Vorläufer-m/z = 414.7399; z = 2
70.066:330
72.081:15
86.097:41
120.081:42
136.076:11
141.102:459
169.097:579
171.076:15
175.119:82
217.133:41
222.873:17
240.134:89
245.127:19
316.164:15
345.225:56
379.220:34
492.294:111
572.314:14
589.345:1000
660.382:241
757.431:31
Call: APAPFAVR, secure
Chemical formula: C39H61N11O9
Theoretical neutral mass: 827.4654 Da
Share of listed intensity explained: 97%
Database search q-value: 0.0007
Precursor neutral mass: 827.465 Da
Fragment assignments:
70.066:330 "imm. P"
72.081:15 "imm. V"
86.097:41 "unassigned"
120.081:42 "imm. F"
136.076:11 "unassigned"
141.102:459 "a2"
169.097:579 "b2"
171.076:15 "unassigned"
175.119:82 "y1"
217.133:41 "internal-PF-CO"
222.873:17 "unassigned"
240.134:89 "b3"
245.127:19 "internal-PF"
316.164:15 "internal-APF"
345.225:56 "y3"
379.220:34 "y7++"
492.294:111 "y4"
572.314:14 "y5-NH3"
589.345:1000 "y5"
660.382:241 "y6"
757.431:31 "y7"

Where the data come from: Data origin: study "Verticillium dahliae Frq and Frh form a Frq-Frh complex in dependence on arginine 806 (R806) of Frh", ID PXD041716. The origin of the sample is Verticillium dahliae JR2. Sample details: strain: JR2; material: mycelium; medium: simulated xylem medium; time: 2 days; extract: GFP pull-down eluate. Enzyme used for proteolysis: trypsin. Which instrument? Q Exactive HF. Fragments with a clear isotope pattern were recalculated as singly charged ions.